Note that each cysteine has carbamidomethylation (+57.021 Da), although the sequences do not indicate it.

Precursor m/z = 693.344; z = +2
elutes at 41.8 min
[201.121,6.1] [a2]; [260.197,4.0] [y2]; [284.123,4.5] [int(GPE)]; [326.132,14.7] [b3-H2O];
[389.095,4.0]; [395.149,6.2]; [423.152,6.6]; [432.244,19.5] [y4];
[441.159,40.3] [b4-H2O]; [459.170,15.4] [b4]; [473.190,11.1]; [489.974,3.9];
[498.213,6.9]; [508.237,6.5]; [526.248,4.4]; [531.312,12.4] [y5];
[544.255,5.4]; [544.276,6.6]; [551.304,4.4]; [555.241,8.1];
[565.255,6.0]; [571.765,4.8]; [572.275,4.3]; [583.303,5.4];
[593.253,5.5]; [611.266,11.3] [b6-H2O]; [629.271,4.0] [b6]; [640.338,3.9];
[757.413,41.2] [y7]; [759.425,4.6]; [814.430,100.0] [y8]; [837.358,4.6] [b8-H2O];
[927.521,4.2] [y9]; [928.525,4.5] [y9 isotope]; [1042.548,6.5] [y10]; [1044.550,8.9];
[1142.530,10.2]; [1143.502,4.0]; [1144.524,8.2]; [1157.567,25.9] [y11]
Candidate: EVDDLGPEVGDIK, probability 0.99
Mods: none
Formula: C59H96N14O24
Calculated monoisotopic mass: 1384.6722 Da
Matched intensity: 70%
Cleavages seen: 8 of 12
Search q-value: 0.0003
Neutral mass: 1384.673 Da
Stretches of unproven order: E1-V2, P7-E8, G10-D11, I12-K13

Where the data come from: Sample: Homo sapiens. The sample: strain: FreeStyle 293-F; material: cells; treatment: vehicle (DMSO); time: 10 min. Digest: trypsin.